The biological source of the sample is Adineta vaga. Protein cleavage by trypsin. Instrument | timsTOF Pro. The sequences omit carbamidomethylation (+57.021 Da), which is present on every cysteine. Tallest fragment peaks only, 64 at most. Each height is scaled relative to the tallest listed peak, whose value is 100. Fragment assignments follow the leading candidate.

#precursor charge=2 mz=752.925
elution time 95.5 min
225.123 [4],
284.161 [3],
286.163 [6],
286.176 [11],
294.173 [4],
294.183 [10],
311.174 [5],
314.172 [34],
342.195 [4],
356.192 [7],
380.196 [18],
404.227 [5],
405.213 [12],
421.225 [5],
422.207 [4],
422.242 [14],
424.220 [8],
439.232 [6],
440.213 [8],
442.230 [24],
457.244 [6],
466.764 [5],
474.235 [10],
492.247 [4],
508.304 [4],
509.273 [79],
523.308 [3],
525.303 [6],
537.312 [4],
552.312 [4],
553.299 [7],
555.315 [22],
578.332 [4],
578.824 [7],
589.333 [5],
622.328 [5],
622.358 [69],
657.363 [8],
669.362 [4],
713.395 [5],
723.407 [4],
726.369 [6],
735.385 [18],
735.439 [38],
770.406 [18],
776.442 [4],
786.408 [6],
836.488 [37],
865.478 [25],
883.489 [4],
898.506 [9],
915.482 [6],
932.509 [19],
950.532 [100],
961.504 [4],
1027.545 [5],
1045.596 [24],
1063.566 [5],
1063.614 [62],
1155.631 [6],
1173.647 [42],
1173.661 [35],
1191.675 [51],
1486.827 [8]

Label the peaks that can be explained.
294.18 [y2 +FK]; 422.24 [y3 +Q]; 509.27 [y4 +S]; 622.36 [y5 +L]; 735.44 [y6 +I]; 836.49 [y7 +T]; 950.53 [y8 +N]; 1063.61 [y9 +L]; 1191.68 [y10 +Q]; 314.17 [b3 +[Acetyl]-TGI]; 442.23 [b4 +Q]; 555.32 [b5 +L]; 669.36 [b6 +N]; 770.41 [b7 +T]; 883.49 [b8 +I]; 404.23 [y3-H2O]; 405.21 [y3-NH3]; 492.25 [y4-NH3]; 466.76 [y8-H2O^2+]; 523.31 [y9-H2O^2+]; 1173.66 [y10-H2O]; 424.22 [b4-H2O]; 865.48 [b8-H2O]; 286.18 [a3]; 356.19 [internal QLN]; 457.24 [internal QLNT]

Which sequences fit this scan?
[Acetyl]-TGIQLNTILSQFK, 0.99

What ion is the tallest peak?
That's y8 at m/z 950.532, in other words the last 8 residues (NTILSQFK), charge 1+.

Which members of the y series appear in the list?
y2, y3, y4, y5, y6, y7, y8, y9 and y10.

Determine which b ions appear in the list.
b3, b4, b5, b6, b7 and b8.